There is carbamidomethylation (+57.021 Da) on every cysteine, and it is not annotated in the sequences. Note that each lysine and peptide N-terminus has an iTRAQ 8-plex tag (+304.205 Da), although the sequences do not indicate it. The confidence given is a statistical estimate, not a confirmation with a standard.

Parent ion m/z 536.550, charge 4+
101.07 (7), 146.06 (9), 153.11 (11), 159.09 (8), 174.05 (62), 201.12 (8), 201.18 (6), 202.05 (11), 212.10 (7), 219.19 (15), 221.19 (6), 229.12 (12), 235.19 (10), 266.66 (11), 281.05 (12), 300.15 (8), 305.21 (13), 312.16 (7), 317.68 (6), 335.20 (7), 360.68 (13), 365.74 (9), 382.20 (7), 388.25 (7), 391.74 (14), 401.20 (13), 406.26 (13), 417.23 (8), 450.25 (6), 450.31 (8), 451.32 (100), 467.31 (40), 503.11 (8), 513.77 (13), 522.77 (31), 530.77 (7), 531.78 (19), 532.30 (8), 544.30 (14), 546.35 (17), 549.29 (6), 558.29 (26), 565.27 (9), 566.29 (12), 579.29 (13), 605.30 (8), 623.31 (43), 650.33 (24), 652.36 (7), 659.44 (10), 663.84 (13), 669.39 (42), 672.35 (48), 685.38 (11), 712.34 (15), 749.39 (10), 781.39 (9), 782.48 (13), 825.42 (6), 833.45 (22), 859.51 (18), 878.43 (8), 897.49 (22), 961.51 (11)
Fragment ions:
451.32,y1+
669.39,y2+
335.20,y2++
782.48,y3+
391.74,y3++
897.49,y4+
406.26,b1+
566.29,b2+
623.31,b3+
833.45,b5+
961.51,b6+
652.36,y2-NH3+
605.30,b3-H2O+
300.15,int ALD
401.20,int TALD
101.07,Q immonium
159.09,W immonium
305.21,cleaved tag
Best match: TCGPLQTALDLW(diox)K
Estimated confidence: highly likely, 90%
Alternatives: -
Molecular formula: C81[13C]14H155N23[15N]2O28S; Calculated monoisotopic mass: 2142.1604 Da; Source protein: Ribulose bisphosphate carboxylase large chain (rbcL, Q9TK52); Organism: Phaeodactylum tricornutum; Observed mass: 2142.171 Da; Residues whose order the peaks leave open: P4-L5, T7-L9

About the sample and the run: The material is from Phaeodactylum tricornutum. Conditions of this sample: material: cells. Digestion protease: trypsin. Instrument | LTQ Orbitrap Velos.